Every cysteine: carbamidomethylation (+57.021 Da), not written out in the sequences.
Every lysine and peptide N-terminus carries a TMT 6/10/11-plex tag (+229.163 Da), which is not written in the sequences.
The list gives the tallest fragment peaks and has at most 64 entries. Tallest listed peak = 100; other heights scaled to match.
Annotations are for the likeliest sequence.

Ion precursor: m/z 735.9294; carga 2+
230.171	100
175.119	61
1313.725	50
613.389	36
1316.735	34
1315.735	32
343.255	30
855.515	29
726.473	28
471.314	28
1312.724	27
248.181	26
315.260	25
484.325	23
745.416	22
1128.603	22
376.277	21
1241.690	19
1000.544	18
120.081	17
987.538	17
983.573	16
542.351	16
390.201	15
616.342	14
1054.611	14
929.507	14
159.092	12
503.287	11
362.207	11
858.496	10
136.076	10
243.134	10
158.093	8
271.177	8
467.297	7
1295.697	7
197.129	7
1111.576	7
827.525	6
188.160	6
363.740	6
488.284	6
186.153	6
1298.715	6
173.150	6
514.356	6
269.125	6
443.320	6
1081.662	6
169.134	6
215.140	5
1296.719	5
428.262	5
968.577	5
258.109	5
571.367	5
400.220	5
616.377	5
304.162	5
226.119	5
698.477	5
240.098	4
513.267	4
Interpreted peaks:
158.093 y1-NH3
175.119 y1
230.171 whole tag
304.162 y2
315.260 a1
343.255 b1
400.220 y3-NH3
443.320 a2
471.314 b2
488.284 y4
514.356 a3
542.351 b3
613.389 b4
616.342 y5
698.477 a5
726.473 b5
827.525 a6
855.515 b6
929.507 y8
983.573 b7
1000.544 y9
1054.611 b8
1111.576 y10-NH3
1128.603 y10
Likeliest peptide: LQAALEQALER
Assignment confidence: 0.99
Formula: C61[13C]4H112N17[15N]O20; Calculated mass: 1469.8405 Da; Precursor mass error: +2.6 ppm; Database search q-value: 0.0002; Organism: Homo sapiens; Order not fixed by the main ion series: none

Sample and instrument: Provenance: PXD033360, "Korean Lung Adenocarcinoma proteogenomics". Sample source (organism): Homo sapiens. Recorded for this sample: material: lung tissue; clinical group: never-smoker lung adenocarcinoma without EGFR or ALK alteration; extract: tryptic peptides, high-pH reversed-phase fraction, global proteome; fraction: 24. The proteins were cleaved with trypsin. Measured on Q Exactive (HCD).